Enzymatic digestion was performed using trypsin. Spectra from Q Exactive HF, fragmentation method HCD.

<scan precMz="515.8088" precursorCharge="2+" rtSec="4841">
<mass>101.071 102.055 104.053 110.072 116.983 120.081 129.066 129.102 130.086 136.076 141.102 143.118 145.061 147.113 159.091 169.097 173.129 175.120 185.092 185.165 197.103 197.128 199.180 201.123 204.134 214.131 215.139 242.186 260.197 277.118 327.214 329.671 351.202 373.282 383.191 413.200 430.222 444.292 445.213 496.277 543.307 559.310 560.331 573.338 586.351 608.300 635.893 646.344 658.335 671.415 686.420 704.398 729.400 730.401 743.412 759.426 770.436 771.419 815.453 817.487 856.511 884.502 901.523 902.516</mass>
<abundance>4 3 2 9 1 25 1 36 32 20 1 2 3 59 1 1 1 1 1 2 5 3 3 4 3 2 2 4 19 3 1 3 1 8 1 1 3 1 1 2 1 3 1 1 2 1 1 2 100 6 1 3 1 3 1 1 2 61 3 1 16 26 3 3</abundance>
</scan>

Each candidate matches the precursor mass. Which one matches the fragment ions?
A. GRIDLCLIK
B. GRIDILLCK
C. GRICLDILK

Pick C, GRICLDILK.

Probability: 99%
What each peak is:
m/z 129.102: y1-H2O
m/z 130.086: y1-NH3
m/z 147.113: y1
m/z 197.103: b2-NH3
m/z 214.131: b2
m/z 242.186: y2-H2O
m/z 260.197: y2
m/z 327.214: b3
m/z 329.671: b6++
m/z 373.282: y3
m/z 413.200: b4-NH3
m/z 430.222: b4
m/z 445.213: int ICLD
m/z 543.307: b5
m/z 658.335: b6
m/z 704.398: y6
m/z 771.419: b7
m/z 817.487: y7
m/z 856.511: a8
m/z 884.502: b8